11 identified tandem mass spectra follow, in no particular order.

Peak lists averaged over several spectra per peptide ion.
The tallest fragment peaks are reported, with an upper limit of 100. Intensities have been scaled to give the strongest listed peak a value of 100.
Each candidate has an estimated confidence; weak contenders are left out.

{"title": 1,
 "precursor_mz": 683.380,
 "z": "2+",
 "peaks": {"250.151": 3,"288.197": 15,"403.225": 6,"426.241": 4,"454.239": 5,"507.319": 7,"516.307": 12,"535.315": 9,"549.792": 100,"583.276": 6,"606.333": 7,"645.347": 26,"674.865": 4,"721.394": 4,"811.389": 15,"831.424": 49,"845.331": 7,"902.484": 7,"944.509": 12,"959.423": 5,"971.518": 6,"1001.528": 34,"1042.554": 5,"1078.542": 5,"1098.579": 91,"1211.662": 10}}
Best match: GPLPGLWELDLR - 99%
Intensity explained: 88%
Peak identities:
288.197 → y2+
403.225 → y3+
516.307 → y4+
645.347 → y5+
831.424 → y6+
944.509 → y7+
1001.528 → y8+
1098.579 → y9+
549.792 → y9++
1211.662 → y10+
606.333 → y10++
535.315 → b6+
721.394 → b7+
1078.542 → b10+
250.151 → b3-H2O+
507.319 → a6+
454.239 → internal-PGLW
583.276 → internal-PGLWE

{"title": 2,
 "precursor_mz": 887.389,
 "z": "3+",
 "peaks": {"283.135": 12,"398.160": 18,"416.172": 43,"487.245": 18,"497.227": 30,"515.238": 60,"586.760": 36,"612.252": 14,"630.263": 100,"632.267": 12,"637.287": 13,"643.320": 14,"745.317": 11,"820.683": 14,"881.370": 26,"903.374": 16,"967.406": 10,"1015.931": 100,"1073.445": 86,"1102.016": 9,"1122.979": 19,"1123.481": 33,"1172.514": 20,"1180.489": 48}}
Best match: GGSVDVDPQGGAMSETPESDTPYAHR - 90%
Intensity explained: 95%
Peak identities:
643.320 → y5+
1172.514 → y10+
586.760 → y10++
637.287 → y11++
745.317 → y13++
903.374 → y17++
967.406 → y18++
1015.931 → y19++
1073.445 → y20++
1122.979 → y21++
1180.489 → y22++
416.172 → b5+
515.238 → b6+
630.263 → b7+
283.135 → b4-H2O+
398.160 → b5-H2O+
497.227 → b6-H2O+
612.252 → b7-H2O+
487.245 → a6+
881.370 → prec-H2O+++
1123.481 → y21++ iso1

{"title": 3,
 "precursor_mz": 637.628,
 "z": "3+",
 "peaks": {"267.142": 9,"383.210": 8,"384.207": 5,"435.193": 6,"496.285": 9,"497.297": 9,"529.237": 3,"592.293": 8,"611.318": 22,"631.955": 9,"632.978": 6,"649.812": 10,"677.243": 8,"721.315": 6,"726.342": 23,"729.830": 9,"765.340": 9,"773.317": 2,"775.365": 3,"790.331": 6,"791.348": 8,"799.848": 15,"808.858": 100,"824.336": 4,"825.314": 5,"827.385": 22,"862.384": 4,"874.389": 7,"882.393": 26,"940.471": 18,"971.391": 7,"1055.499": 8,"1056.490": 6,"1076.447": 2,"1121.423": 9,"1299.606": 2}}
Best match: FFSAC[Carbamidomethyl]DKDLTDDIAHR - 99%
Intensity explained: 81%
Peak identities:
383.210 → y3+
496.285 → y4+
611.318 → y5+
726.342 → y6+
827.385 → y7+
940.471 → y8+
1055.499 → y9+
592.293 → y10++
649.812 → y11++
729.830 → y12++
765.340 → y13++
808.858 → y14++
882.393 → y15++
971.391 → b8+
721.315 → y12-NH3++
799.848 → y14-H2O++
435.193 → b4-H2O+
791.348 → b14-H2O++
267.142 → a2+
384.207 → y3+ iso1
1056.490 → y9+ iso1

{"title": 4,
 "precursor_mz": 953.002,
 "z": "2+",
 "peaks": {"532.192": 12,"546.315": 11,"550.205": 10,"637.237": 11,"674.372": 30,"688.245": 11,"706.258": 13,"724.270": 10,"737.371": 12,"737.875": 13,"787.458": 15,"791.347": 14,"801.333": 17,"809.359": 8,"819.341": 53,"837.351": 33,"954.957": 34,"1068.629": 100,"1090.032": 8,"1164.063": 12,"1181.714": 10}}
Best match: GEESFSSIPALIGAGQLTK - 90%
Intensity explained: 72%
Peak identities:
546.315 → y5+
674.372 → y7+
787.458 → y8+
1068.629 → y11+
1181.714 → y12+
550.205 → b5+
637.237 → b6+
724.270 → b7+
837.351 → b8+
532.192 → b5-H2O+
706.258 → b7-H2O+
819.341 → b8-H2O+
809.359 → a8+

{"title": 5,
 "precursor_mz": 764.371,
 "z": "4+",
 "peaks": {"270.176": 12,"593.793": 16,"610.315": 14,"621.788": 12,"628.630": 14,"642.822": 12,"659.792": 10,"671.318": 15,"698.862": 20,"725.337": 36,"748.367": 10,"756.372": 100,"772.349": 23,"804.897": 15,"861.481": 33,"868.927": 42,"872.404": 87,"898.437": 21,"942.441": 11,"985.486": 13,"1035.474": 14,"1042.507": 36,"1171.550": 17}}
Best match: GLVVGLNHHSGDPIDPQM[Oxidation]EGIFDNYSVK - 90%
Intensity explained: 84%
Peak identities:
610.315 → y5+
725.337 → y6+
872.404 → y7+
985.486 → y8+
1042.507 → y9+
1171.550 → y10+
659.792 → y11++
772.349 → y13++
270.176 → b3+
593.793 → b12++
698.862 → b14++
756.372 → b15++
804.897 → b16++
868.927 → b17++
942.441 → b18++
628.630 → b18+++
1035.474 → b20++
748.367 → prec-CH4SO++++

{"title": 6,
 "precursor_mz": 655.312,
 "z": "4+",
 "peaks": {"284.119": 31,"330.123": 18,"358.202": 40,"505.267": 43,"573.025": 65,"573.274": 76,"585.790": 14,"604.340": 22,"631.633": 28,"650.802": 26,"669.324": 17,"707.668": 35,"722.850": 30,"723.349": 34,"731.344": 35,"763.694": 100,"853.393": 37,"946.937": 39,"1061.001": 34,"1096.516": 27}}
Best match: EAEPADIDSFVHHLSDNHVFPNK - 90%
Intensity explained: 95%
Peak identities:
358.202 → y3+
505.267 → y4+
604.340 → y5+
585.790 → y10++
722.850 → y12++
946.937 → y16++
631.633 → y16+++
669.324 → y17+++
1061.001 → y18++
707.668 → y18+++
1096.516 → y19++
731.344 → y19+++
763.694 → y20+++
573.025 → y20++++
330.123 → b3+
650.802 → prec-H2O++++
284.119 → internal-PAD
573.274 → y20++++ iso1
723.349 → y12++ iso1

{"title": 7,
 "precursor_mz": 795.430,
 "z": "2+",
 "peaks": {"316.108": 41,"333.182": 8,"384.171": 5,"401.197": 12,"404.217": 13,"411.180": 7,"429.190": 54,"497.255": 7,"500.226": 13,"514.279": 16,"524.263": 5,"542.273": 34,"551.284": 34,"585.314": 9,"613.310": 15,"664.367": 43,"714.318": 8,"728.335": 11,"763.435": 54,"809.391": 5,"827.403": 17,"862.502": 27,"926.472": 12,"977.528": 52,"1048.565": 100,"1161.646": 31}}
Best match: GEELIADVVLFATGR - 99%
Intensity explained: 95%
Peak identities:
333.182 → y3+
404.217 → y4+
551.284 → y5+
664.367 → y6+
763.435 → y7+
862.502 → y8+
977.528 → y9+
1048.565 → y10+
1161.646 → y11+
316.108 → b3+
429.190 → b4+
542.273 → b5+
613.310 → b6+
728.335 → b7+
827.403 → b8+
926.472 → b9+
411.180 → b4-H2O+
524.263 → b5-H2O+
809.391 → b8-H2O+
401.197 → a4+
514.279 → a5+
585.314 → a6+

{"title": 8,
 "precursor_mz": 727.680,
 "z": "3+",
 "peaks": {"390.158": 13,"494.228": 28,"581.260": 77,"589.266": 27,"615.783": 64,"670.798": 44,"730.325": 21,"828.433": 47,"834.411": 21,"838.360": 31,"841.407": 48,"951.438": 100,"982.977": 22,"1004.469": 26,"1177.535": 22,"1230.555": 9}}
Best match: GAQVHDTELPEYLFSGFDR - 90%
Intensity explained: 82%
Peak identities:
494.228 → y4+
581.260 → y5+
841.407 → y7+
1004.469 → y8+
1230.555 → y10+
615.783 → y10++
838.360 → b8+
951.438 → b9+
1177.535 → b11+
589.266 → b11++
670.798 → b12++
390.158 → internal-PEY

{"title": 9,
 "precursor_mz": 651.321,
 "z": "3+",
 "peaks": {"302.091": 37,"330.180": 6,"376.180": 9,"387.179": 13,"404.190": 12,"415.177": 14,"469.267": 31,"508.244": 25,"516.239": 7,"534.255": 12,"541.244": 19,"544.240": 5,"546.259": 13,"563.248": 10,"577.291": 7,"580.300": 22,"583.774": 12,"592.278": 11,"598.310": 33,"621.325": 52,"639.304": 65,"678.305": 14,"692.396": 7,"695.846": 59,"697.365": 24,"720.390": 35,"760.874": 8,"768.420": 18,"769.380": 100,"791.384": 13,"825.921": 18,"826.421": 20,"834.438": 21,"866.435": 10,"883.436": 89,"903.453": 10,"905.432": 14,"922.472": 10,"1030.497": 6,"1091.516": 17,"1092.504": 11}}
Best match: GEDIFISVWNLHHC[Carbamidomethyl]PK - 99%
Intensity explained: 60%
Peak identities:
404.190 → y3+
541.244 → y4+
678.305 → y5+
791.384 → y6+
905.432 → y7+
1091.516 → y8+
546.259 → y8++
639.304 → y10++
695.846 → y11++
769.380 → y12++
825.921 → y13++
883.436 → y14++
302.091 → b3+
415.177 → b4+
760.874 → y12-NH3++
544.240 → b5-H2O+
387.179 → a4+
376.180 → internal-DIF
826.421 → y13++ iso1
1092.504 → y8+ iso1

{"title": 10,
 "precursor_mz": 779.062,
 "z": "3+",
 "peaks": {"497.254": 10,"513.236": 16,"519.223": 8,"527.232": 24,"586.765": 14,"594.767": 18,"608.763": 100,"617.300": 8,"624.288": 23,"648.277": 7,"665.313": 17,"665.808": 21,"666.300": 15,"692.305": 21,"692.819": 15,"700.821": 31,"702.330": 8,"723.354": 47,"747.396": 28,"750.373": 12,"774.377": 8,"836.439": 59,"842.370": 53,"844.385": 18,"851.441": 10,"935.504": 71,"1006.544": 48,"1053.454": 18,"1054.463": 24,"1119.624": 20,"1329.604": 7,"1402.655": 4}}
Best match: FHVEAGSNPNYLAVLVEYANK - 90%
Intensity explained: 81%
Peak identities:
624.288 → y5+
723.354 → y6+
836.439 → y7+
935.504 → y8+
1006.544 → y9+
1119.624 → y10+
747.396 → y13++
513.236 → b4+
842.370 → b8+
1053.454 → b10+
527.232 → b10++
608.763 → b11++
1329.604 → b12+
665.313 → b12++
700.821 → b13++
692.305 → b13-NH3++
665.808 → b12++ iso1
666.300 → b12++ iso2
692.819 → b13-NH3++ iso1

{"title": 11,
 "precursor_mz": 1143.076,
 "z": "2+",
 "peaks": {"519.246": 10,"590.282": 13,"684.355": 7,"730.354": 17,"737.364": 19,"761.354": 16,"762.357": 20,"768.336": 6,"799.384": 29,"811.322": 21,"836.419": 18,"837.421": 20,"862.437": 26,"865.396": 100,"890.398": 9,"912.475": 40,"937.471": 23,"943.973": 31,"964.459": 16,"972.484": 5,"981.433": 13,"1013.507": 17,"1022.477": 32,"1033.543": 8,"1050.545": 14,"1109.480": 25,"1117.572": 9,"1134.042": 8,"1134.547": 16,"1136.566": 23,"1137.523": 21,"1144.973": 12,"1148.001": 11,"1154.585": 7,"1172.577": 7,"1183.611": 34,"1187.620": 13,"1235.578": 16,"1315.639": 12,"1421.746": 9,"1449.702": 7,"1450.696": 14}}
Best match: GQGIYAFVTLVDGVPYSDDLR - 99%
Intensity explained: 38%
Peak identities:
768.336 → y6+
865.396 → y7+
964.459 → y8+
1235.578 → y11+
1449.702 → y13+
519.246 → b5+
590.282 → b6+
737.364 → b7+
836.419 → b8+
937.471 → b9+
1050.545 → b10+
1013.507 → y18-NH3++
1033.543 → b10-NH3+
1134.042 → prec-H2O++
1134.547 → prec-NH3++

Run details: The sample derives from Zea mays. How were the ions fragmented? By CID.